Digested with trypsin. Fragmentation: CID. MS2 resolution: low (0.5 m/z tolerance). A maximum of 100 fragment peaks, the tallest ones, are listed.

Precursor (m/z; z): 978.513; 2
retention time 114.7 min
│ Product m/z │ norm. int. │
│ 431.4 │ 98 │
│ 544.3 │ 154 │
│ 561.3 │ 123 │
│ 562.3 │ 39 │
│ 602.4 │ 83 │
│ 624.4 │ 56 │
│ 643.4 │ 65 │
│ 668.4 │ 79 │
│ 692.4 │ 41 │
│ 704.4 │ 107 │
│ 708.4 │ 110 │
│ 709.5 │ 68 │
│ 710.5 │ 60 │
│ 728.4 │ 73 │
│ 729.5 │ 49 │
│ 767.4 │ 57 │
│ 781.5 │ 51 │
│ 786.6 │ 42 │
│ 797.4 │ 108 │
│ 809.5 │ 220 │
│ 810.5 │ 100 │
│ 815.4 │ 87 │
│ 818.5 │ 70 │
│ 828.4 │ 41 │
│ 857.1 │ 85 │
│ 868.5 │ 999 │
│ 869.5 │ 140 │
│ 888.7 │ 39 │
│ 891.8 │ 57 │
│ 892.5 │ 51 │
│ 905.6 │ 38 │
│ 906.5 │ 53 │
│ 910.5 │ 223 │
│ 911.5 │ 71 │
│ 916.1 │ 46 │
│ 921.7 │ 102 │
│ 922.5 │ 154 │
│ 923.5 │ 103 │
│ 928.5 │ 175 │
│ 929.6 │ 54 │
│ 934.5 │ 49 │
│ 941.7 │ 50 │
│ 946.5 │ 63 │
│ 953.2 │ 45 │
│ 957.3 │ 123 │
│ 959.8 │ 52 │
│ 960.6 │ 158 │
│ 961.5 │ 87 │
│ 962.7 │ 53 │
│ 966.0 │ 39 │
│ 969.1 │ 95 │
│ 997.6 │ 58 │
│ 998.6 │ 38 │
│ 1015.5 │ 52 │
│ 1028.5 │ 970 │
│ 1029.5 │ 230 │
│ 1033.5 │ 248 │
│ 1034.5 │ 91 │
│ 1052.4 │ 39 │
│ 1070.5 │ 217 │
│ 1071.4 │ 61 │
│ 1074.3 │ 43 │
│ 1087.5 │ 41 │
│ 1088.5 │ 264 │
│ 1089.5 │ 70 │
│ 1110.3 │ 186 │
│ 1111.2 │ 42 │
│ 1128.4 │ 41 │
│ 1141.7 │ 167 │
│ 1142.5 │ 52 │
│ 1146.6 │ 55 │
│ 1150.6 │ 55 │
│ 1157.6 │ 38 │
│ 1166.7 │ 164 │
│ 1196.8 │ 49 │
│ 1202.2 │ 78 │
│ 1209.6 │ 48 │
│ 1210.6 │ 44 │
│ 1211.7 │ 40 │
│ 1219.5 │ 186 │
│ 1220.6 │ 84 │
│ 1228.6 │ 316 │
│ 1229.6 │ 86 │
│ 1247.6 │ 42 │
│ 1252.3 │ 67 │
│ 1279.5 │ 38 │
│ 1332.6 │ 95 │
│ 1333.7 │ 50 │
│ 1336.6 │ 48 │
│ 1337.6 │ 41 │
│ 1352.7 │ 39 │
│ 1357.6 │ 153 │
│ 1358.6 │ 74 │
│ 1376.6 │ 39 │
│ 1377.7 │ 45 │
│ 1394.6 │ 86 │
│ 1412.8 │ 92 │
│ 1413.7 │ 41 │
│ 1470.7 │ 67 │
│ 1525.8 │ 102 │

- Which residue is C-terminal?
  Arginine, written R.

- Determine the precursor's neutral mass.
  1955.011 Da, found by subtracting 1.00728 from the m/z and multiplying the difference by 2.

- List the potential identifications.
  LTAAELESLC(+57.02)PQVINAAR (99%)

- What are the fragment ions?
  y8 at 868.5, y9 at 1028.5, y11 at 1228.6, b10 at 1088.5, y9 isotope at 1029.5, b9-H2O at 910.5, b10-H2O at 1070.5, b9 at 928.5, y10 at 1141.7, y5 at 544.3, y12 at 1357.6, y8 isotope at 869.5, b8-H2O at 797.4, b14 at 1525.8, b13 at 1412.8, b8 at 815.4, y11 isotope at 1229.6, b13-H2O at 1394.6, y12 isotope at 1358.6, b7 at 728.4, b9-H2O isotope at 911.5, b10 isotope at 1089.5, y13 at 1470.7, y6 at 643.4, b10-H2O isotope at 1071.4, b9 isotope at 929.6, y10 isotope at 1142.5, b13 isotope at 1413.7